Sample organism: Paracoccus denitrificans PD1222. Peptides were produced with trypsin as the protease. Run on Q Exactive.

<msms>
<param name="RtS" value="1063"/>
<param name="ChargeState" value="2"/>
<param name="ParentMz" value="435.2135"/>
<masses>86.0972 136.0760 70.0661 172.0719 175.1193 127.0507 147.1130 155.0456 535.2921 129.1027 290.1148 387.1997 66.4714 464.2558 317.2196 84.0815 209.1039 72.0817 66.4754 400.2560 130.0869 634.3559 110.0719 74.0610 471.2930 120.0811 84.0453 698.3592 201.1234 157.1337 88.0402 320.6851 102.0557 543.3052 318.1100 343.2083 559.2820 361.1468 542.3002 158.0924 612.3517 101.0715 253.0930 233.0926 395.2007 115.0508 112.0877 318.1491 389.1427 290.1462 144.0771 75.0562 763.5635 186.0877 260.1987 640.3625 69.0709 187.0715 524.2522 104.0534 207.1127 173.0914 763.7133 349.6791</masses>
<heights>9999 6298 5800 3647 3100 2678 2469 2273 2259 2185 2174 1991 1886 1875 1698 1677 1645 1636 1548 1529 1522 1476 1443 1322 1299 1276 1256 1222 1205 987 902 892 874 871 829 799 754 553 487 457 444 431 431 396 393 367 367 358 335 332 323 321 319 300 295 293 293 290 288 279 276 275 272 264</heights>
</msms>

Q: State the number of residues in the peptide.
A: It has 8 residues.

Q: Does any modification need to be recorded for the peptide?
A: Yes: oxidation on M5.

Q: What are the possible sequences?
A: GNYAM(+15.99)GLK
Posterior probability: 99%

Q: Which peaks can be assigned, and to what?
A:
147.1130: y1
260.1987: y2
317.2196: y3
464.2558: y4
535.2921: y5
698.3592: y6
349.6791: y6 2+
172.0719: b2
129.1027: y1-H2O
130.0869: y1-NH3
400.2560: y4-CH4SO
471.2930: y5-CH4SO
634.3559: y6-CH4SO
155.0456: b2-NH3
318.1100: b3-NH3
389.1427: b4-NH3
144.0771: a2
318.1491: internal-M(+15.99)GL
84.0815: immonium K-NH3
86.0972: immonium L/I
104.0534: immonium M
136.0760: immonium Y

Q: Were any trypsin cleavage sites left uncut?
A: It has none.

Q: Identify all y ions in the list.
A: y1, y2, y3, y4, y5 and y6.

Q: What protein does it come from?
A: Large ribosomal subunit protein uL5 (rplE, A1B039), residues 133 to 140.

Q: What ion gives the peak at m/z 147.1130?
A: Peak m/z 147.1130 -> y1: the last residue (K), charge 1+.